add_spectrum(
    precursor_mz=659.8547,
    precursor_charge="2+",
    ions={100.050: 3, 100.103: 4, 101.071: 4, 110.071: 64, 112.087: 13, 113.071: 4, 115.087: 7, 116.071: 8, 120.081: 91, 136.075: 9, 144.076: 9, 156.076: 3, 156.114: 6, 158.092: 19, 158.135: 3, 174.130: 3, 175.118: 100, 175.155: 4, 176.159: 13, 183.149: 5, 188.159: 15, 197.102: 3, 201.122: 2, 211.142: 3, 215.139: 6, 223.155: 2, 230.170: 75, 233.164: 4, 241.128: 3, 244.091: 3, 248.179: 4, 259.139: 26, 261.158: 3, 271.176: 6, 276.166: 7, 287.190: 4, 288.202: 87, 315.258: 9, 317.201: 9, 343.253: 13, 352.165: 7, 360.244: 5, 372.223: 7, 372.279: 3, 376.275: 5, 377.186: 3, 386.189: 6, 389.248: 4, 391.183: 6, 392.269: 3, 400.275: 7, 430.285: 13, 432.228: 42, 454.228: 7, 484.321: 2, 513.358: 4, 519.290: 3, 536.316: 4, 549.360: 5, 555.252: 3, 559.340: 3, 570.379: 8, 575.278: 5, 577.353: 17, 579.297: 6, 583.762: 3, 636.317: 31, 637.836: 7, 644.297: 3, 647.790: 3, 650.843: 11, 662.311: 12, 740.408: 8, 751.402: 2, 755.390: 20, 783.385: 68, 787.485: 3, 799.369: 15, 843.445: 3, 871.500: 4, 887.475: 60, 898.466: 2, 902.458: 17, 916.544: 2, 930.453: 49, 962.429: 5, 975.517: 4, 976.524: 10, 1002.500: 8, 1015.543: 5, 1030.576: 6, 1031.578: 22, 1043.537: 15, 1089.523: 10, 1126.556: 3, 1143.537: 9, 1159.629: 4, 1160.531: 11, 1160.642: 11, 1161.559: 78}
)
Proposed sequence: (+229.16)-SDFGFFLTR
Match probability: 99%
Modifications: a TMT 6/10/11-plex tag on the N-terminus
Calculated monoisotopic mass: 1317.6920 Da
Explained intensity: 53%
Source protein: Collagen IV NC1 domain-containing protein (V9GW22)
Location: 1502-1510
Organism: Nematostella vectensis
Termini: one end was not made by the enzyme
Fragment annotation: 175.12 = y1, 120.08 = F immonium, 230.17 = whole tag, 783.39 = b5, 887.48 = y7, 930.45 = b6, 432.23 = b2, 636.32 = b4, 259.14 = y2-NH3, 755.39 = a5, 158.09 = y1-NH3, 902.46 = a6, 1043.54 = b7, 112.09 = R-NH3 immonium, 650.84 = prec-H2O++, 317.20 = b1, 1002.50 = y8, 740.41 = y6, 276.17 = y2, 352.17 = int(FGF), 372.22 = y3-NH3, 579.30 = b3, 215.14 = int(LT), 1015.54 = a7, 233.16 = int(FL-CO), 536.32 = y4, 389.25 = y3, 261.16 = int(FL), 519.29 = y4-NH3

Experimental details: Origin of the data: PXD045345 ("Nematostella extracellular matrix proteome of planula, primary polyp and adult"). Sample species: Nematostella vectensis. Experimental condition: material: decellularized mesoglea (extracellular matrix). Peptides were produced with trypsin as the protease. Recorded on Q Exactive.